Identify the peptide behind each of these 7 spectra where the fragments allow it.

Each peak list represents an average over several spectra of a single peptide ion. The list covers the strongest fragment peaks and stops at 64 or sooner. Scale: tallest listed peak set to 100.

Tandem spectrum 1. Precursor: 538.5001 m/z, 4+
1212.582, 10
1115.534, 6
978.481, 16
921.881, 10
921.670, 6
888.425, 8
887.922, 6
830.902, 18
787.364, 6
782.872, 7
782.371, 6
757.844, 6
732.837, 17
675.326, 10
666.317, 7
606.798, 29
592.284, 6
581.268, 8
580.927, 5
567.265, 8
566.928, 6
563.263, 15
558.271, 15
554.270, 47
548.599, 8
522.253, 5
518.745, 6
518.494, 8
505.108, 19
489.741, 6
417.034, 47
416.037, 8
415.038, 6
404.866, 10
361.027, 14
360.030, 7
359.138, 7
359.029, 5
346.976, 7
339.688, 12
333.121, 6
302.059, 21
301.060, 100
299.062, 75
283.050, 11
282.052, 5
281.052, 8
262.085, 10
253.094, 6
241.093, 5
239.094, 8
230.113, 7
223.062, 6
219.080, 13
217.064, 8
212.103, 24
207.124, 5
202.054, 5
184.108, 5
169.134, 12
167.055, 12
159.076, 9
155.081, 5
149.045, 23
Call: GTAM(+15.99)NPVDHPHGGGEGRNFGK (0.99)
Fragment ions: y6^2+ 339.688, y10 978.481, y10^2+ 489.741, y11 1115.534, y11^2+ 558.271, y12 1212.582, y12^2+ 606.798, y12^3+ 404.866, y13^2+ 675.326, y14^2+ 732.837, y15^2+ 782.371, y16^2+ 830.902, y16^3+ 554.270, y17^2+ 887.922, y17^3+ 592.284, b2 159.076, b3 230.113, y13-H2O^2+ 666.317, b3-H2O 212.103, b4-H2O 359.138, AM(+15.99)N internal 333.121, y15^2+ 13C 782.872, y17^2+ 13C 888.425

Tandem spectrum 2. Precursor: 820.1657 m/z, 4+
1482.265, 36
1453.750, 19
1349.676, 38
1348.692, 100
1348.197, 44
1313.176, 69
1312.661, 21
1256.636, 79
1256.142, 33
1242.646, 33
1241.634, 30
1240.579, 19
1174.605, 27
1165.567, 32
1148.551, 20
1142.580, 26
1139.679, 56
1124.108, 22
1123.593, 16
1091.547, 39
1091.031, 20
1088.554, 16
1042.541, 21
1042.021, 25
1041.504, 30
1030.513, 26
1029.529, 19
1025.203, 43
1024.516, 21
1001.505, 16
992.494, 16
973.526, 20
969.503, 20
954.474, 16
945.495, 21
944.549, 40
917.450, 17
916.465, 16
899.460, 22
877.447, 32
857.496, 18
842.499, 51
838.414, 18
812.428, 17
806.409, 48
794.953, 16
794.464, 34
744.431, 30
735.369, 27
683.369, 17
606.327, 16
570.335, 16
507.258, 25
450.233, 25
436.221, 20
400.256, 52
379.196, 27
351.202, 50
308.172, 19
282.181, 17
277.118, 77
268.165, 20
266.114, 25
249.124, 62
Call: GVSFFNSVGGNVVAQVTGMGDN(+0.98)PSLSELIGPVK (0.55)
Fragment ions: y4 400.256, y8 842.499, y11 1139.679, y11^2+ 570.335, b8 838.414, b12 1165.567, y18-NH3^2+ 899.460, b12-NH3 1148.551

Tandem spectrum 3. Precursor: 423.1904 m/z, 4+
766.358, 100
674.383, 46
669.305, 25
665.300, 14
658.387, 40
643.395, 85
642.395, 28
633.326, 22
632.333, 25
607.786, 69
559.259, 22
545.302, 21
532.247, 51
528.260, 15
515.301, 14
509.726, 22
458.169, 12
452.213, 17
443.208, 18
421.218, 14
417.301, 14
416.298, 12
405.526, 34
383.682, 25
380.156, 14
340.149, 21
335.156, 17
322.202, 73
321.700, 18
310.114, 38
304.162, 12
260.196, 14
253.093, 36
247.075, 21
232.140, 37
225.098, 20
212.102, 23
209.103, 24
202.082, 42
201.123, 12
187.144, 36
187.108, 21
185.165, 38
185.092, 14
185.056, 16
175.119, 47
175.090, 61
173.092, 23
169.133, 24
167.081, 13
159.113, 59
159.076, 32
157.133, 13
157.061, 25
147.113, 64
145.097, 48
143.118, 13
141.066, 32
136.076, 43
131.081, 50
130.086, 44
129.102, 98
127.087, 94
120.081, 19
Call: GTAMN(+0.98)PVDHPHGGGEGR (0.99)
Fragment ions: y1 175.119, y2 232.140, y6 532.247, y7 669.305, y7^2+ 335.156, y8 766.358, y8^2+ 383.682, y9^2+ 452.213, y10^2+ 509.726, y10^3+ 340.149, y11^2+ 559.259, y12^2+ 607.786, y12^3+ 405.526, b2 159.076, y9-H2O^2+ 443.208, b2-H2O 141.066, b3-H2O 212.102, b5-H2O 458.169, a2 131.081

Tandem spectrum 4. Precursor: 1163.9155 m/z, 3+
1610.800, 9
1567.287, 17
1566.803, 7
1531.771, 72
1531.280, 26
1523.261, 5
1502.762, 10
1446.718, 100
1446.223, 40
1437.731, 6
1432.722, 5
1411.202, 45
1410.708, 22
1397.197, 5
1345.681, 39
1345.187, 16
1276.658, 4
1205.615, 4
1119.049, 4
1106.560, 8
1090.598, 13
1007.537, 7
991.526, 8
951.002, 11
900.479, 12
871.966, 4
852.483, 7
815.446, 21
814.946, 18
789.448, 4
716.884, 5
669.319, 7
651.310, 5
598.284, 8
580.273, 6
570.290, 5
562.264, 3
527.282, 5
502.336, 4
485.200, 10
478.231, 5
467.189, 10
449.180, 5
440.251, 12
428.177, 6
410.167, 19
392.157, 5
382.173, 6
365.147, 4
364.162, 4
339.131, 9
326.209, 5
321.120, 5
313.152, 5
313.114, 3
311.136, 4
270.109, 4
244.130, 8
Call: GPSAGIAMC(+57.02)TALVSC(+57.02)LTGNPVRADVAMTGEITLR (0.90)
Fragment ions: y4 502.336, y7 789.448, y9 991.526, y10 1090.598, y11 1205.615, y12 1276.658, y13^2+ 716.884, y15^2+ 814.946, y16^2+ 871.966, y17^2+ 900.479, y18^2+ 951.002, y19^2+ 1007.537, b4 313.152, y15^2+ 13C 815.446

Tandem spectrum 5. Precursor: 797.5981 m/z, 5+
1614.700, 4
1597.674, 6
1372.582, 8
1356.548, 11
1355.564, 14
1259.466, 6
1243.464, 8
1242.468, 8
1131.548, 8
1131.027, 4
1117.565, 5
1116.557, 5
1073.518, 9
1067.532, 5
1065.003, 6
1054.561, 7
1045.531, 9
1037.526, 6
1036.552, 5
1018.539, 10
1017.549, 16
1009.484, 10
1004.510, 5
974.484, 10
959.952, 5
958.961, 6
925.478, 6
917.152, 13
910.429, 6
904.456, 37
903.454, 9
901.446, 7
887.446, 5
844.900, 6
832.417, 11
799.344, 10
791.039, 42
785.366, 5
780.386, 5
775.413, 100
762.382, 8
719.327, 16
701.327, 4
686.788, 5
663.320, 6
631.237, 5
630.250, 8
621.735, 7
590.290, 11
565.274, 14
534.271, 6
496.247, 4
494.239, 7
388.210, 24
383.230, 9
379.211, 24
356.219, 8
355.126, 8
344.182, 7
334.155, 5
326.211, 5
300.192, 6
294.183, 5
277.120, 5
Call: GIDQVGLAVAEMDRVTQQN(+0.98)AALVEESAAAAAALEEQASR (0.60)
Fragment ions: y5 590.290, y6 719.327, y7 832.417, y8 903.454, y9 974.484, y10 1045.531, y11 1116.557, y6-H2O 701.327, b5-NH3 496.247, y11 13C 1117.565

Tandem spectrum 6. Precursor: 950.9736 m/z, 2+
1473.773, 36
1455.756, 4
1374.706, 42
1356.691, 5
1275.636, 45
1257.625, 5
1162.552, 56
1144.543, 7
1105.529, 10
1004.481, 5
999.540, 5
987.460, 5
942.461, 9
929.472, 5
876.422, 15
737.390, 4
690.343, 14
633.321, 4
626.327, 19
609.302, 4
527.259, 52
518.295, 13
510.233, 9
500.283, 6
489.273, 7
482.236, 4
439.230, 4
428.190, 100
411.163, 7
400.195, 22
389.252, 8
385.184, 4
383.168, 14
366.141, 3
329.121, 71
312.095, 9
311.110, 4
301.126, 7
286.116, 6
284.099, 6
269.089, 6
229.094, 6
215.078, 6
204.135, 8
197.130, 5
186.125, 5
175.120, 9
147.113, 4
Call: (+42.01)-GN(+0.98)NVVVLGTQWGDEGKGK (0.65); else (+42.01)-GNN(+0.98)VVVLGTQWGDEGKGK (0.35)
Fragment ions under the best match: y1 147.113, y2 204.135, y4 389.252, y5 518.295, y6 633.321, y7 690.343, y8 876.422, y9 1004.481, y10 1105.529, y11 1162.552, y12 1275.636, y13 1374.706, y14 1473.773, y14^2+ 737.390, y2-H2O 186.125, y5-H2O 500.283, y9-NH3 987.460, y11-H2O 1144.543, y12-H2O 1257.625, y13-H2O 1356.691, y14-H2O 1455.756, precursor-NH3^2+ 942.461

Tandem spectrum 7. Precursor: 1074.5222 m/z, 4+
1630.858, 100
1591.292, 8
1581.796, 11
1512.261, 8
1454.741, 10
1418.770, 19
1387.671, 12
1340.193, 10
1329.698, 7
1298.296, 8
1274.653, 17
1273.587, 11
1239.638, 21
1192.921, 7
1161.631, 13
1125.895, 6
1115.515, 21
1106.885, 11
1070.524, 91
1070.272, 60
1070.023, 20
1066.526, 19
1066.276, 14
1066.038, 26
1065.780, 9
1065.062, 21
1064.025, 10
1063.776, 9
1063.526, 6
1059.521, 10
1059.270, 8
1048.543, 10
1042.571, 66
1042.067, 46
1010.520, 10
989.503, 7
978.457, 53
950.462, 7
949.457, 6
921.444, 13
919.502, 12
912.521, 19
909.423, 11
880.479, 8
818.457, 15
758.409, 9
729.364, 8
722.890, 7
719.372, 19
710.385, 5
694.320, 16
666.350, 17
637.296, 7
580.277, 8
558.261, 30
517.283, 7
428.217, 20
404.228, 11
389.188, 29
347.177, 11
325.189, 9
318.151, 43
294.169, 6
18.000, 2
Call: HRDLLGATNPANALAGTLRADYADSLTENGTHGSDSVESAAR (0.90)
Fragment ions: y4 404.228, y7 719.372, y9 921.444, y10 978.457, y11 1115.515, y11^2+ 558.261, y13 1273.587, y13^2+ 637.296, y14^2+ 694.320, y18^2+ 909.423, b2 294.169, b13^2+ 666.350, b14^2+ 722.890, b15^2+ 758.409, b21^2+ 1065.062, b21^3+ 710.385, b24^2+ 1239.638, b28^2+ 1454.741, b35^3+ 1192.921, b25-NH3^2+ 1274.653, b31-H2O^2+ 1581.796, precursor-H2O^4+ 1070.023, precursor-NH3^4+ 1070.272, precursor-NH3^4+ 13C 1070.524

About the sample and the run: Source organism: Escherichia coli. Frag. method: HCD.